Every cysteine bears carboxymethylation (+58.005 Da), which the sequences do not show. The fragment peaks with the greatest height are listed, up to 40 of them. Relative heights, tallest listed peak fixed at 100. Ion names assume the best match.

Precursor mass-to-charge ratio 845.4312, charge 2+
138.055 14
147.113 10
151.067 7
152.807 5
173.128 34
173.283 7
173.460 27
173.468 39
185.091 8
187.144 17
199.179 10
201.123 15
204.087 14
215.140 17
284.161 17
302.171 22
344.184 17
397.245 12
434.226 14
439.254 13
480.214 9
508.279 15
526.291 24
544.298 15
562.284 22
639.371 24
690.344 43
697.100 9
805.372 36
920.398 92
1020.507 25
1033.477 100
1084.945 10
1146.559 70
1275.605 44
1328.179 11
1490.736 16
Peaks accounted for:
- 147.113: y1+
- 434.226: y4+
- 562.284: y6+
- 690.344: y8+
- 805.372: y9+
- 920.398: y10+
- 1033.477: y11+
- 1146.559: y12+
- 1275.605: y13+
- 201.123: b2+
- 302.171: b3+
- 544.298: b5+
- 284.161: b3-H2O+
- 397.245: b4-H2O+
- 526.291: b5-H2O+
- 639.371: b6-H2O+
- 173.128: a2+
- 187.144: int TL-CO
- 215.140: int TL
- 344.184: int TLE
First choice: TVTLELLDN(+0.98)GAGADATK, probability 0.99
Bonds covered: 11 of 16; Observed mass: 1688.848 Da; Stretches of unproven order: T1-V2, G10-A11, G12-A13, D14-T16

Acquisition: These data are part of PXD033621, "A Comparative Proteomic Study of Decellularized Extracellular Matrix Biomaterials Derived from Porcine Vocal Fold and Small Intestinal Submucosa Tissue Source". Sample from Sus scrofa. Recorded for this sample: material: vocal fold; treatment: native (not decellularized). Proteolysis: trypsin. The spectra were recorded on Orbitrap Fusion.